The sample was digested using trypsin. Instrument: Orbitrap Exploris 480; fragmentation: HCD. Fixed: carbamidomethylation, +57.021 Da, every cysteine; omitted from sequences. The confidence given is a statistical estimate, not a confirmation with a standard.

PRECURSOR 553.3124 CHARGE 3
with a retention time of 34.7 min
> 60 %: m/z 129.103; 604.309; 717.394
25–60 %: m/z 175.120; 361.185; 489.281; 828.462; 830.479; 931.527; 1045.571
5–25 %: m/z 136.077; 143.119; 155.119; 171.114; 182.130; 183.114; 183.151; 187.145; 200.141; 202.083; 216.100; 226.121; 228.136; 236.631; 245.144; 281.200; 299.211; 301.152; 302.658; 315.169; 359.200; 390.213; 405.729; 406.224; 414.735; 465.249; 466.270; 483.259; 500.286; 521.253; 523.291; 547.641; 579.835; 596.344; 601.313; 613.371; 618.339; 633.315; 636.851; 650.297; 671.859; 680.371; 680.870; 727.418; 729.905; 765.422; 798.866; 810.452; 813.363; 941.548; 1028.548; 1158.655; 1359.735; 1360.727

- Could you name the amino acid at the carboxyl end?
  Arginine (R)

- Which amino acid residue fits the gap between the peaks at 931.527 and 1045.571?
  The residue matching the gap of 114.044 is asparagine (N), residue mass 114.043.

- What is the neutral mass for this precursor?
  1656.915 Da [(m/z − 1.00728) × 3].

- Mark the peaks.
  175.120 y1 +R | 361.185 y3 +AD | 489.281 y4 +K | 245.144 y4 2+ | 604.309 y5 +D | 302.658 y5 2+ | 717.394 y6 +L | 359.200 y6 2+ | 830.479 y7 +L | 931.527 y8 +T | 466.270 y8 2+ | 1045.571 y9 +N | 523.291 y9 2+ | 1158.655 y10 +I | 579.835 y10 2+ | 636.851 y11 2+ +N | 1359.735 y12 +S | 680.371 y12 2+ | 729.905 y13 2+ +V | 765.422 y14 2+ +A | 200.141 b2 +KA | 299.211 b3 +V | 500.286 b5 +SN | 613.371 b6 +I | 727.418 b7 +N | 828.462 b8 +T | 414.735 b8 2+ | 941.548 b9 +L | 236.631 y4-NH3 2+ | 1028.548 y9-NH3 | 671.859 y12-NH3 2+ | 182.130 b2-H2O | 183.114 b2-NH3 | 281.200 b3-H2O | 483.259 b5-NH3 | 596.344 b6-NH3 | 810.452 b8-H2O | 405.729 b8-H2O 2+ | 406.224 b8-NH3 2+ | 547.641 prec-NH3 3+ | 143.119 AV-CO internal | 171.114 AV internal | 202.083 SN internal | 216.100 NT internal | 228.136 NI internal | 301.152 VSN internal | 315.169 SNI internal | 680.870 y12 2+ iso1 | 1360.727 y12 iso1

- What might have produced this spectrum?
  KAVSNINTLLDKADR
Assignment confidence: 0.99